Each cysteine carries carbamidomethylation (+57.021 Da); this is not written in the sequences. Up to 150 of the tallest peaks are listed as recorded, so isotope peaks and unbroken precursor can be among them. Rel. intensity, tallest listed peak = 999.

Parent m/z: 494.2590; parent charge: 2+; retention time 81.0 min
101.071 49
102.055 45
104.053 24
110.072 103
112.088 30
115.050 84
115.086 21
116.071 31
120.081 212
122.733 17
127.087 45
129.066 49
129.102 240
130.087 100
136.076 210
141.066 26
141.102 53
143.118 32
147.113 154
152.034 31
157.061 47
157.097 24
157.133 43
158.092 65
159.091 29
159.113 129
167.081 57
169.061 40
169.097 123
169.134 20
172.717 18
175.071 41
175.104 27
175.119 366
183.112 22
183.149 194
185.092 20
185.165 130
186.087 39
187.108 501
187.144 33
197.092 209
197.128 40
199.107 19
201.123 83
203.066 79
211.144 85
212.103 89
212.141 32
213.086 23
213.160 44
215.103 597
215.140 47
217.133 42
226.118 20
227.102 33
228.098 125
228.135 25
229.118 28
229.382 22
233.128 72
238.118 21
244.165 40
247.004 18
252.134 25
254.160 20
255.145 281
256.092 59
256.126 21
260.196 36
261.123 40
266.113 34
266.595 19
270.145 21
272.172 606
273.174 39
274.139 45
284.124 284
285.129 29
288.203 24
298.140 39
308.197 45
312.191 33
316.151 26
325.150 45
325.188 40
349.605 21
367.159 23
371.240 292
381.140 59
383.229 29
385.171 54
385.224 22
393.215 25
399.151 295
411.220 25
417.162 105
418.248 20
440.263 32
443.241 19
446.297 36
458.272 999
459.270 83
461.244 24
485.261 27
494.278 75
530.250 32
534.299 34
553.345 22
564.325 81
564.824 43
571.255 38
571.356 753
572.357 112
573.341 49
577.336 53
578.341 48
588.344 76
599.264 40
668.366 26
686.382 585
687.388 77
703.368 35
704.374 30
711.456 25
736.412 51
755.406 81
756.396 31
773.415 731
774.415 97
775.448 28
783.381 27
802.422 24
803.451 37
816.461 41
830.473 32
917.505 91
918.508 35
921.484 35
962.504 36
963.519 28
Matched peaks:
| m/z | ion |
|---|---|
| 175.119 | y1 |
| 272.172 | y2 |
| 371.240 | y3 |
| 458.272 | y4 |
| 571.356 | y5 |
| 686.382 | y6 |
| 773.415 | y7 |
| 215.103 | b2 |
| 417.162 | b4 |
| 530.250 | b5 |
| 158.092 | y1-NH3 |
| 254.160 | y2-H2O |
| 255.145 | y2-NH3 |
| 440.263 | y4-H2O |
| 553.345 | y5-H2O |
| 668.366 | y6-H2O |
| 755.406 | y7-H2O |
| 197.092 | b2-H2O |
| 284.124 | b3-H2O |
| 399.151 | b4-H2O |
| 599.264 | b6-H2O |
| 187.108 | a2 |
| 274.139 | a3 |
| 169.134 | internal VP-CO |
| 175.071 | internal SD-CO |
| 183.112 | internal LS-H2O |
| 197.128 | internal VP |
| 201.123 | internal LS |
| 203.066 | internal SD |
| 229.118 | internal DL |
| 298.140 | internal SDL-H2O |
| 316.151 | internal SDL |
| 112.088 | imm. R-NH3 |
| 273.174 | y2 M+1 |
| 285.129 | b3-H2O M+1 |
| 572.357 | y5 M+1 |
| 687.388 | y6 M+1 |
| 774.415 | y7 M+1 |
Peptide: [+27.9949]-SVSDLSVPR
Estimated confidence: 0.75
Not ruled out: S[+27.9949]VSDLSVPR, probability 0.15
Taxon: Mus musculus; Observed mass: 986.503 Da

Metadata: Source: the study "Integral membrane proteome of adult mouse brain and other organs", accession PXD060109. Sample source (organism): Mus musculus. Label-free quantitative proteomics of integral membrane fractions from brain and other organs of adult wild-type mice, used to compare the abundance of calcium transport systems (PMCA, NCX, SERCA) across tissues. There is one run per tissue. The sample: genotype: wild type; material: skeletal muscle; extract: integral membrane fraction (carbonate-extracted); time: adult. The protease here was trypsin.